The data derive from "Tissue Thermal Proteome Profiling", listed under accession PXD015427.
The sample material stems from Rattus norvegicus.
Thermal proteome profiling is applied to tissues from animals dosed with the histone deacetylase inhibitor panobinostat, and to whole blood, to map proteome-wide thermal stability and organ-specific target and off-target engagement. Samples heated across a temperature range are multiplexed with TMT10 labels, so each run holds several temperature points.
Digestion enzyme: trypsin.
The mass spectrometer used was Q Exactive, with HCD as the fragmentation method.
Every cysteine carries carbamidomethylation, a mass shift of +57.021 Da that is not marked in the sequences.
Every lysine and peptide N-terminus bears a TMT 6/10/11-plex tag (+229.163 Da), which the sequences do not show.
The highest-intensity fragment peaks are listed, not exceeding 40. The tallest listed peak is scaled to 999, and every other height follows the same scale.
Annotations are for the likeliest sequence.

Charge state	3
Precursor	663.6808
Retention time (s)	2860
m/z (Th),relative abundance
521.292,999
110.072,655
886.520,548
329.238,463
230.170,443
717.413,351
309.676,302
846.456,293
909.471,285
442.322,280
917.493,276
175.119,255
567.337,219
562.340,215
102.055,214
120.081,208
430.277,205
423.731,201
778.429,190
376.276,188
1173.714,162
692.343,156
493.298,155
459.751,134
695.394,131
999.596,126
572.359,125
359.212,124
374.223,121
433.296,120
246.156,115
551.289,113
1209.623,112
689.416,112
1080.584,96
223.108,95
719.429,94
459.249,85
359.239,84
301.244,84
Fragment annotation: 175.119 is y1 +R, 246.156 is y2 +A, 359.239 is y3 +I, 430.277 is y4 +A, 567.337 is y5 +H, 695.394 is y6 +Q, 374.223 is b2 +GS, 521.292 is b3 +F, 717.413 is b5 +PV, 846.456 is b6 +E, 917.493 is b7 +A, 778.429 is y7-CH4SO, 909.471 is y8-CH4SO, 493.298 is a3, 689.416 is a5, 102.055 is imm(E), 110.072 is imm(H), 120.081 is imm(F), 230.170 is cleaved tag
Possible identities:
- GSFPVEAVMM[+15.9949]QHAIAR [0.50]
- GSFPVEAVM[+15.9949]MQHAIAR [0.50]
Positional isomers that this scan does not fully resolve.
From protein: Pyruvate kinase PKLR (Pklr, P12928)
Position in protein: 411-426
Protein's organism: Rattus norvegicus